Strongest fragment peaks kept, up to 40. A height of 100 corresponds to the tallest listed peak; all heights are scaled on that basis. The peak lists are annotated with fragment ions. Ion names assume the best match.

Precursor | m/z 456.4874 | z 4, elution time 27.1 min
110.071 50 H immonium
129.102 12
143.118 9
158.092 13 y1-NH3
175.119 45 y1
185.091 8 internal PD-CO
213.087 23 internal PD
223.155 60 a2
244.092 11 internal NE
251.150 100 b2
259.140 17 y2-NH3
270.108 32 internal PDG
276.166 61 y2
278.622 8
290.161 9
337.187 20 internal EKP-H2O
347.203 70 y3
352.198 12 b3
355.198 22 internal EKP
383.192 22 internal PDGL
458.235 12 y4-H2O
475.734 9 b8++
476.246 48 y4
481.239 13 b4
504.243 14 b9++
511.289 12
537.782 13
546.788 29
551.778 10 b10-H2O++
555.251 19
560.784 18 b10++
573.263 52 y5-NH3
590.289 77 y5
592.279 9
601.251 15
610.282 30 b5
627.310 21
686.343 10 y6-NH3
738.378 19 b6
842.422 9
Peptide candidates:
  HLTEEKPDGLINEATR, probability 0.99
Modified residues: none
Share of listed intensity explained: 84%
Bond coverage: 13 of 15
Neutral mass: 1821.920 Da

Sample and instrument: Experimental condition: run type: standard. Peptide fragmentation: HCD. Origin: chemical peptide synthesis.